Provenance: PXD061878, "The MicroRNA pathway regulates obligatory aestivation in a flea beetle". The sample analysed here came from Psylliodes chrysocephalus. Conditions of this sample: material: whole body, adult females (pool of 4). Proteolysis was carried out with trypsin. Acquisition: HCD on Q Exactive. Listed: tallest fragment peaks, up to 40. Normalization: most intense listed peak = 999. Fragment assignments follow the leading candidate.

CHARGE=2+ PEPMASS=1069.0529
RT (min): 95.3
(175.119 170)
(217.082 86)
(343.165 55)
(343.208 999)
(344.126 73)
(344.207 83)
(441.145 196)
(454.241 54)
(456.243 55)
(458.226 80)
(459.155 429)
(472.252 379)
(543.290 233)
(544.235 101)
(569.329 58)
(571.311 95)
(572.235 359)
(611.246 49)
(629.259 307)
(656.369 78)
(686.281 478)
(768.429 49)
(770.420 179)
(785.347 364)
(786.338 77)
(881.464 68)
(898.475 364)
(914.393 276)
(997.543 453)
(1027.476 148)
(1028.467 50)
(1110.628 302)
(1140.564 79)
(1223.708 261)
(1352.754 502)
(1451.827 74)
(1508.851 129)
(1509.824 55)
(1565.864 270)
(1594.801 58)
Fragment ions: 175.119 y1; 217.082 internal-TD; 343.208 y3; 344.126 b3; 441.145 b4-18; 454.241 y4-18; 459.155 b4; 472.252 y4; 543.290 y5; 572.235 b5; 611.246 b6-18; 629.259 b6; 656.369 y6; 686.281 b7; 770.420 y7; 785.347 b8; 898.475 y8; 914.393 b9; 997.543 y9; 1027.476 b10; 1110.628 y10; 1140.564 b11; 1223.708 y11; 1352.754 y12; 1451.827 y13; 1508.851 y14; 1565.864 y15; 1594.801 b15
Proposed peptide: C(pyrocam)VTDLGGVELLVQNLAEPAR (70%)
Neutral mass: 2136.091 Da